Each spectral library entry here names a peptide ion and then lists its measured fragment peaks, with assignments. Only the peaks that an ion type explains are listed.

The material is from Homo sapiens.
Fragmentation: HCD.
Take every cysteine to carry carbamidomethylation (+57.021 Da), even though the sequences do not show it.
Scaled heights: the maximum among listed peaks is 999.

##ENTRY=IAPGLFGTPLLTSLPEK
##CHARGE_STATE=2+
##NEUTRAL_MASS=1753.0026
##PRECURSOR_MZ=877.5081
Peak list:
120.082 (526) <F immonium>
129.103 (467) <y1-H2O>
130.087 (180) <y1-NH3>
147.113 (382) <y1>
155.082 (636) <int(PG)>
157.134 (240) <a2>
185.129 (164) <b2>
201.124 (371) <int(SL)>
215.140 (178) <int(LT)>
226.119 (215) <int(APG)>
268.167 (756) <int(PGL)>
339.204 (177) <b4>
373.210 (825) <y3>
415.236 (275) <int(PGLF)>
573.302 (174) <int(PGLFGT)>
674.374 (197) <y6>
776.446 (351) <y15-H2O^2>
785.451 (887) <y15^2>
997.597 (999) <y9>
1098.650 (190) <y10>
1155.668 (644) <y11>
1302.739 (492) <y12>
Confidence: very strong